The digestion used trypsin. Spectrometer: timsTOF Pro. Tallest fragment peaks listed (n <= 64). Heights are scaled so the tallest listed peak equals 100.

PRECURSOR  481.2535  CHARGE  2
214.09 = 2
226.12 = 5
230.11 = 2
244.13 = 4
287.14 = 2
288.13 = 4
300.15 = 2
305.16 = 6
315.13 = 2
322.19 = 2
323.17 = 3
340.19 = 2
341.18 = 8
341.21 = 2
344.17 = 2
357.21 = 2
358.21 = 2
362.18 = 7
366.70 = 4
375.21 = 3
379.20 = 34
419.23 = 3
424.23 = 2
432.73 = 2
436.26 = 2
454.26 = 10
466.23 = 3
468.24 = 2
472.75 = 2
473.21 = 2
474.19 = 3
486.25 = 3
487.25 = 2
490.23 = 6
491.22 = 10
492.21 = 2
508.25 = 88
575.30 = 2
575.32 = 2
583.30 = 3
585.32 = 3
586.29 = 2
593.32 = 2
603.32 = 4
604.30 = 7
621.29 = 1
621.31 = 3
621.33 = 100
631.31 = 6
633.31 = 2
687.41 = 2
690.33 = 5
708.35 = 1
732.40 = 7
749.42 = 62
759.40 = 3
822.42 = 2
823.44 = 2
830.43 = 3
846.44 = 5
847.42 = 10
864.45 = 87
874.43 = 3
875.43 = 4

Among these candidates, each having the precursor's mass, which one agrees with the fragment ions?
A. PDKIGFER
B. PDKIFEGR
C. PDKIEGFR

PDKIEGFR, choice C. Ion types: b and y; matched: 8 for A, 8 for B and 11 for C.

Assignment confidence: 99%
Annotated peaks: 322.19 (y2), 379.20 (y3), 508.25 (y4), 621.33 (y5), 749.42 (y6), 375.21 (y6(2+)), 864.45 (y7), 432.73 (y7(2+)), 341.18 (b3), 454.26 (b4), 583.30 (b5), 305.16 (y2-17), 362.18 (y3-17), 490.23 (y4-18), 491.22 (y4-17), 603.32 (y5-18), 604.30 (y5-17), 732.40 (y6-17), 366.70 (y6-17(2+)), 846.44 (y7-18), 847.42 (y7-17), 323.17 (b3-18), 244.13 (internal DK), 300.15 (internal IEG), 357.21 (internal DKI), 486.25 (internal DKIE)